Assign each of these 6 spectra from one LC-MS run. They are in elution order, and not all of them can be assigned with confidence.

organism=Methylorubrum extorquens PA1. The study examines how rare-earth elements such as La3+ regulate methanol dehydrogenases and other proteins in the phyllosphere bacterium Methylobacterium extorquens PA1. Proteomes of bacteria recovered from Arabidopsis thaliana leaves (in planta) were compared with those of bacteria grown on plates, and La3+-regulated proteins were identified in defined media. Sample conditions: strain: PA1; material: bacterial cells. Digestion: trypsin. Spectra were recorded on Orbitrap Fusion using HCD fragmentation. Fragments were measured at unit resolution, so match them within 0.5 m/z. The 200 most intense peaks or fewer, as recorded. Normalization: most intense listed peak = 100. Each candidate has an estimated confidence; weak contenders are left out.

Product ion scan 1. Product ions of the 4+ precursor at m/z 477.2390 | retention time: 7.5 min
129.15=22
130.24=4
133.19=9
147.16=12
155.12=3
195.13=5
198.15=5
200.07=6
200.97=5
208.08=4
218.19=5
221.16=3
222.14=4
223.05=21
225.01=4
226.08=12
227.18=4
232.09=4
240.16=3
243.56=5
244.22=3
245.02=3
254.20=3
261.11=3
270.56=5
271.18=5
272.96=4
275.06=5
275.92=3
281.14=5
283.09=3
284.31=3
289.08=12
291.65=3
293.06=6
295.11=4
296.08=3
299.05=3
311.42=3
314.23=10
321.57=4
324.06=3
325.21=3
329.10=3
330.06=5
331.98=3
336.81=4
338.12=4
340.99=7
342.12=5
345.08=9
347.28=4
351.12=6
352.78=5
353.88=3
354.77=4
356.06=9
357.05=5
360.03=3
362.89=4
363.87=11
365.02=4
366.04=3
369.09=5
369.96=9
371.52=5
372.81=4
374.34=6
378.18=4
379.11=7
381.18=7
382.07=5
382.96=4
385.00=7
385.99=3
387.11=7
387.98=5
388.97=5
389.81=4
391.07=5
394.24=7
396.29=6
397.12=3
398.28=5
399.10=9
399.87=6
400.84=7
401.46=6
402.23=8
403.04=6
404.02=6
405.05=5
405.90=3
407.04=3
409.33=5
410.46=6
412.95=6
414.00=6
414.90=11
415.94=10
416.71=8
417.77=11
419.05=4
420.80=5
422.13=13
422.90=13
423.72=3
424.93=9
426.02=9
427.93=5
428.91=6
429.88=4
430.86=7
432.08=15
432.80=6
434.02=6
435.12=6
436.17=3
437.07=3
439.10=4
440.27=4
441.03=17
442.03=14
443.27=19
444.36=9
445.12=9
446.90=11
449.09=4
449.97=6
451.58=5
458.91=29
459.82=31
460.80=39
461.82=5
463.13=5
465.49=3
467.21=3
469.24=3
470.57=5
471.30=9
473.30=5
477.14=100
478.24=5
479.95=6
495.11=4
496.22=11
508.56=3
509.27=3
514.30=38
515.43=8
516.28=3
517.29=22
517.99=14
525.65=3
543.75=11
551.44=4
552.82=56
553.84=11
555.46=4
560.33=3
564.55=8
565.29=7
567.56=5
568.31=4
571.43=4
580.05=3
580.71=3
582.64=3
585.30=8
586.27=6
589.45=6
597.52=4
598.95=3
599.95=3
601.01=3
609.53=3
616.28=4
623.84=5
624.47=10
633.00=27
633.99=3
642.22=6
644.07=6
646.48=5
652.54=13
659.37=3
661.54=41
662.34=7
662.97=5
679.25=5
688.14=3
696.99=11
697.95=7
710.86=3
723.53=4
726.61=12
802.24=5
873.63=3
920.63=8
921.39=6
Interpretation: unknown
Observed mass: 1904.927 Da

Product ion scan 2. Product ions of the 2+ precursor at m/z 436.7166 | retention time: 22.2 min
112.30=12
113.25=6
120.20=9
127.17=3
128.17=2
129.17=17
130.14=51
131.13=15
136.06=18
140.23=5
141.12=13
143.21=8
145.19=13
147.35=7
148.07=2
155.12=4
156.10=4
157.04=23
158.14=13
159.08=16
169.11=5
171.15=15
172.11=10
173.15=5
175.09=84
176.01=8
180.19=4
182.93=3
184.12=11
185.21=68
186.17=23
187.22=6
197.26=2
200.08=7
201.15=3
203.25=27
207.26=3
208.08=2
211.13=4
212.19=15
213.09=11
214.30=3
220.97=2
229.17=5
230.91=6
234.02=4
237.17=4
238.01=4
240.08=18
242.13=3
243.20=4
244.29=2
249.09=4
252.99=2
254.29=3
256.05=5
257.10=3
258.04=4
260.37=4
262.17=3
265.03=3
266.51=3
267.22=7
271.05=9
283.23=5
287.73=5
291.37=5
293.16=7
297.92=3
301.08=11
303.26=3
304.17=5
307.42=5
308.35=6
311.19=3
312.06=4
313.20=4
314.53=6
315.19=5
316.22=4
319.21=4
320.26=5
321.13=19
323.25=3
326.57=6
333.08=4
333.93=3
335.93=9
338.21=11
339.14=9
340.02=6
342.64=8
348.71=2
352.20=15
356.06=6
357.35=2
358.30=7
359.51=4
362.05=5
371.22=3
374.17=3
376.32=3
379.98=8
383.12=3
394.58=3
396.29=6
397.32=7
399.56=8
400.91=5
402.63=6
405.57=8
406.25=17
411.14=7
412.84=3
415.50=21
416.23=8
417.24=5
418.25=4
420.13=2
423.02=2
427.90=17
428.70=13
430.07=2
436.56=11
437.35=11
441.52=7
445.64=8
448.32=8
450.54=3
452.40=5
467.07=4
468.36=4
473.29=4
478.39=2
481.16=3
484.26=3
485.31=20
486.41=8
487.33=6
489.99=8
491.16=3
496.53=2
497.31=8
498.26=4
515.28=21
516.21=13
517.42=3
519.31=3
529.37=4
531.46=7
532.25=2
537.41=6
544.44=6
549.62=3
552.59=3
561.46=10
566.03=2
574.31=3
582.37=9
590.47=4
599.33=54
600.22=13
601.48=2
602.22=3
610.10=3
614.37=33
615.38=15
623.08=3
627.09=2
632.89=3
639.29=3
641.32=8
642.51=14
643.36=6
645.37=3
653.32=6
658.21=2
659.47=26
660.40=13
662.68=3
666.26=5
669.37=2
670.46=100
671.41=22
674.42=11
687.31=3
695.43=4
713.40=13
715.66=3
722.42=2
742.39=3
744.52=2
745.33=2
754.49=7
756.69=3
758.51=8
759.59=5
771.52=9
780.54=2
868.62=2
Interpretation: TTANFYR
Match confidence: 98%
Next best: none close
Formula: C39H57N11O12
Observed mass: 871.419 Da
Assignments:
- 338.21: y2
- 485.31: y3
- 599.33: y4
- 670.46: y5
- 335.93: y5++
- 771.52: y6
- 203.25: b2
- 185.21: b2-H2O
- 175.09: y1 or a2
- 427.90: precursor-H2O++
- 120.20: imm F
- 136.06: imm Y
- 486.41: y3 isotope
- 600.22: y4 isotope
- 671.41: y5 isotope

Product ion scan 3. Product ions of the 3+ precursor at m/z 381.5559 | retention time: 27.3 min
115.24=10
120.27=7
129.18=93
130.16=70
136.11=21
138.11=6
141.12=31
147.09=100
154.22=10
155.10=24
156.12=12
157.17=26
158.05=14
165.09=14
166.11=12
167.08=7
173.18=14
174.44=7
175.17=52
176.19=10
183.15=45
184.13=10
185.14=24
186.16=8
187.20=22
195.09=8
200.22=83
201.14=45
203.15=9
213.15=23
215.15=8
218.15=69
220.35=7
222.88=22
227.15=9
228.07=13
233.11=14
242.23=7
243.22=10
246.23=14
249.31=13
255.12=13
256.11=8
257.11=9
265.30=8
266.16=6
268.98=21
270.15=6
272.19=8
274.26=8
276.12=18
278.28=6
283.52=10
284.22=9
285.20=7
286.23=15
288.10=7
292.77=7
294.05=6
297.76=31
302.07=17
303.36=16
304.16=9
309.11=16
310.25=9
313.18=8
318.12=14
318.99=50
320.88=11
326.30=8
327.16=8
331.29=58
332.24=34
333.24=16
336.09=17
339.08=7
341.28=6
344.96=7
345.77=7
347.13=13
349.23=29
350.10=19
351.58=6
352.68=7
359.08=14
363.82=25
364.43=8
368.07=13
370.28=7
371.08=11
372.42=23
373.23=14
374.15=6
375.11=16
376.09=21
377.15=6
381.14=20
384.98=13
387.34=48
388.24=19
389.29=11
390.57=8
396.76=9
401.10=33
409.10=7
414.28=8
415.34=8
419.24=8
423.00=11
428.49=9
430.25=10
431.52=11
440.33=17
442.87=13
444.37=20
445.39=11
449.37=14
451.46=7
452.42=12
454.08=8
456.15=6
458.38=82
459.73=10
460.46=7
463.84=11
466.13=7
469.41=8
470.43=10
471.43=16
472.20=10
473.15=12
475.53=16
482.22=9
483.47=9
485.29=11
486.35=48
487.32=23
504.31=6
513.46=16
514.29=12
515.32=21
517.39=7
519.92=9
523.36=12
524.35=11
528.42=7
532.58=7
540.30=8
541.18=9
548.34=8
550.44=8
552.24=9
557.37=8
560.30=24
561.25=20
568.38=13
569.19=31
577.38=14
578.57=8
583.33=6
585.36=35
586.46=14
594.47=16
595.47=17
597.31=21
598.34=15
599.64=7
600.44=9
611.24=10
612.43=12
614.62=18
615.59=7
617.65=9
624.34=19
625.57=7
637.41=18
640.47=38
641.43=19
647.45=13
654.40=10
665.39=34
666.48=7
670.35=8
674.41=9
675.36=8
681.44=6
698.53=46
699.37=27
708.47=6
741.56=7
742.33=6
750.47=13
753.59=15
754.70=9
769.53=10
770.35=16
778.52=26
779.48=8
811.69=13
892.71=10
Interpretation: NLDREAIIAK
Match confidence: 95%
Next best: none close
Formula: C49H87N15O16
Observed mass: 1141.646 Da
Assignments:
- 147.09: y1
- 218.15: y2
- 331.29: y3
- 444.37: y4
- 515.32: y5
- 401.10: y7++
- 458.38: y8++
- 228.07: b2
- 129.18: y1-H2O
- 200.22: a2 or y2-H2O

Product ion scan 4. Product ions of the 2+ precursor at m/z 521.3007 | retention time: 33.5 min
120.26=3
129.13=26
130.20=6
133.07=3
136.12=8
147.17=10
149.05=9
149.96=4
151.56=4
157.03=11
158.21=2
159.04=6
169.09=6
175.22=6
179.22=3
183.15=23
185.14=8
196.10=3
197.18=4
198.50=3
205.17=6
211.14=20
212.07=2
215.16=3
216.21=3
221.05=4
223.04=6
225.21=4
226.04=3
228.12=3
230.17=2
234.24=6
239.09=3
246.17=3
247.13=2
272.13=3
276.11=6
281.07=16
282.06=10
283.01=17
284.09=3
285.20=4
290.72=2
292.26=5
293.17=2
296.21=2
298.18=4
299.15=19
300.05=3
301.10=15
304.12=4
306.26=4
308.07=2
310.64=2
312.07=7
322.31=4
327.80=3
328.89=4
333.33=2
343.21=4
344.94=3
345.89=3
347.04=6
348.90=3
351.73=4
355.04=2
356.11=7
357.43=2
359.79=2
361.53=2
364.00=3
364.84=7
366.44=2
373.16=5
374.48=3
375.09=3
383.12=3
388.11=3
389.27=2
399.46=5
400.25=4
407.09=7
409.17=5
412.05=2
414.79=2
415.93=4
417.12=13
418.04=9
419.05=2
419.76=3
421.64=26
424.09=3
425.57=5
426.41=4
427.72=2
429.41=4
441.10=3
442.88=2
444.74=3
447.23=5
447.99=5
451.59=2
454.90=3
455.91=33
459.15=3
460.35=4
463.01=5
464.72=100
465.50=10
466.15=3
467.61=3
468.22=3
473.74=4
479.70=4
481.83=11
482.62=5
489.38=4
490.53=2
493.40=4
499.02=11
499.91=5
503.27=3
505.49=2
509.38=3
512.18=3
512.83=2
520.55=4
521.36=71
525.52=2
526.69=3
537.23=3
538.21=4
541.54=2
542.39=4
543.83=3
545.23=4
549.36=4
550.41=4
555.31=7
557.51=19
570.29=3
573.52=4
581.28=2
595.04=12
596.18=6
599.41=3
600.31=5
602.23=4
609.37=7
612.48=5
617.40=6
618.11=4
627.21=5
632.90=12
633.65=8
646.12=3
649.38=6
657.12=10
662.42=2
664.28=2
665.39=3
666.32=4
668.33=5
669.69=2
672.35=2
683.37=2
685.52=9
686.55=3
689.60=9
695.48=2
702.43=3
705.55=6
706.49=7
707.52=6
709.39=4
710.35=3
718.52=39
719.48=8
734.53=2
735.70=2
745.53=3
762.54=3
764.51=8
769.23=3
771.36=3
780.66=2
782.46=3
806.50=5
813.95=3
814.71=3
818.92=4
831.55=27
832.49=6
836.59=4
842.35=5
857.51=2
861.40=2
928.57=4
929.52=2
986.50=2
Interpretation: LPLTQDQVK
Match confidence: 95%
Next best: none close
Formula: C46H80N12O15
Observed mass: 1040.587 Da
Assignments:
- 147.17: y1
- 718.52: y6
- 831.55: y7
- 464.72: y8++
- 211.14: b2
- 129.13: y1-H2O
- 455.91: y8-H2O++
- 183.15: a2
- 719.48: y6 isotope
- 832.49: y7 isotope

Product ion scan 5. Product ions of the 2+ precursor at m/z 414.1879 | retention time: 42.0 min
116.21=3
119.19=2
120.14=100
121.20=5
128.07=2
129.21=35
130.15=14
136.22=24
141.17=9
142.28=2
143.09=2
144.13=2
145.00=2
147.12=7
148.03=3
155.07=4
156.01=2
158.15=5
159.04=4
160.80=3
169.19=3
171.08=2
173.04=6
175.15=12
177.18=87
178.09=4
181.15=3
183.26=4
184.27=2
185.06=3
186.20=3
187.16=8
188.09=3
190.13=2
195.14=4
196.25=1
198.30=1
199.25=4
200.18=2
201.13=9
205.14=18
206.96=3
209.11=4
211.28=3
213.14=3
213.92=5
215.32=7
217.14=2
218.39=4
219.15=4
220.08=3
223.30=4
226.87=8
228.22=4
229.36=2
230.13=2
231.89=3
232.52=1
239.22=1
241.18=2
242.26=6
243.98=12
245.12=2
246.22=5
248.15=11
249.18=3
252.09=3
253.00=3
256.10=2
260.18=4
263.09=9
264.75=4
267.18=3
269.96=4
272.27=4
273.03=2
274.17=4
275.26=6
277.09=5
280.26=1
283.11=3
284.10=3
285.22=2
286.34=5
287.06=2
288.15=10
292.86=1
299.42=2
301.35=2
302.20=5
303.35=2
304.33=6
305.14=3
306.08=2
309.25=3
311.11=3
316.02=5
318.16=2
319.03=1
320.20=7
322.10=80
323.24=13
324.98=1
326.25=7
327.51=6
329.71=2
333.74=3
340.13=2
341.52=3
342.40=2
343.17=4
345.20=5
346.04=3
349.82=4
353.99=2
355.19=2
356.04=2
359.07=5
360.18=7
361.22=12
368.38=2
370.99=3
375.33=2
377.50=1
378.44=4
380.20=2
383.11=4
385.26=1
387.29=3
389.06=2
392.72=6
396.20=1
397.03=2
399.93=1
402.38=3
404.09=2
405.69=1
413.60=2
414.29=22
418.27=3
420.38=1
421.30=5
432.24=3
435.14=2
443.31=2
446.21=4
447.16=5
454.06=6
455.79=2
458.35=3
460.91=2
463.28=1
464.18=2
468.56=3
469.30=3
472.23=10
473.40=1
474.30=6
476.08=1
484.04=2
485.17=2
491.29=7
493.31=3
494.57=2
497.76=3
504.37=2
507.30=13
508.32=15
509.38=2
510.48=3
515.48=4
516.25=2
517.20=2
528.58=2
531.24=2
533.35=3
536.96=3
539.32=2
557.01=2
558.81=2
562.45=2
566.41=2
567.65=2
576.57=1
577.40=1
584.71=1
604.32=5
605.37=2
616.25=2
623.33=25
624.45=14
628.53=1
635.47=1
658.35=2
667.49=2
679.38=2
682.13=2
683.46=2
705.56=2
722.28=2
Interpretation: unknown
Observed mass: 826.361 Da

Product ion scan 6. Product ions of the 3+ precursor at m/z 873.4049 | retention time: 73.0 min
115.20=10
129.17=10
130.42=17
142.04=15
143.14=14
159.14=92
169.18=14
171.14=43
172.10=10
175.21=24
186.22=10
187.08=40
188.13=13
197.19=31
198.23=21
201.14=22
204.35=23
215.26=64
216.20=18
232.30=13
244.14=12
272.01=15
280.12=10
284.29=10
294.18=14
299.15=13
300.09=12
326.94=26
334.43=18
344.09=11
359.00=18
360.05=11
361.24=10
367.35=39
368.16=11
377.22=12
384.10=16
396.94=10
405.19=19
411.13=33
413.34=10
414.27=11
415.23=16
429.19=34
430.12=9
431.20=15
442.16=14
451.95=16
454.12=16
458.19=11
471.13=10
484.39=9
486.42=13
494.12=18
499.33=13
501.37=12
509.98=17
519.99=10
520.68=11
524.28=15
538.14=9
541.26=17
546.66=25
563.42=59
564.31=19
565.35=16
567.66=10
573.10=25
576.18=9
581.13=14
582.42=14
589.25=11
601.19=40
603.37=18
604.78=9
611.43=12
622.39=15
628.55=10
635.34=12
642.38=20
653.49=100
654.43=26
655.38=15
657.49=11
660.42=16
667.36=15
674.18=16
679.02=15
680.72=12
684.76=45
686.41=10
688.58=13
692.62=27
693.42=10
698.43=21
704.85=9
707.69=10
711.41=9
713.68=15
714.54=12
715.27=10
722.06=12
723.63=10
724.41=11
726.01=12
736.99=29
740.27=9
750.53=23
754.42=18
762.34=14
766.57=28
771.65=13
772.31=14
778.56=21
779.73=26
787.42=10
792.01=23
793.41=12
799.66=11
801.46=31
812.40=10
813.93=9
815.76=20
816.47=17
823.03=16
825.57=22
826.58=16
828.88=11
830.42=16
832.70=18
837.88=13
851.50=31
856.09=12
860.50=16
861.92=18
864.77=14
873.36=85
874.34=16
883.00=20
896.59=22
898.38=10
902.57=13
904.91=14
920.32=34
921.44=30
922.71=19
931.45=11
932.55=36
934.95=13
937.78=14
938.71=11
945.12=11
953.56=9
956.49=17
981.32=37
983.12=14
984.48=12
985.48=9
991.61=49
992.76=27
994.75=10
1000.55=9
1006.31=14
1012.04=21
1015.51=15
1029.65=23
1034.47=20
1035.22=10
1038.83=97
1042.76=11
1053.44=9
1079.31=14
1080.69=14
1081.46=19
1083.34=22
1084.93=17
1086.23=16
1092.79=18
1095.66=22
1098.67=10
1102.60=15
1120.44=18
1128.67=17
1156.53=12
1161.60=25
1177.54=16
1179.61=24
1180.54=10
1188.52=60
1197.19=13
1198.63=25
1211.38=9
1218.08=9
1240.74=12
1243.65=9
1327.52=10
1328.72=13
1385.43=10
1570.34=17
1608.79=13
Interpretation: no confident match
Observed mass: 2617.193 Da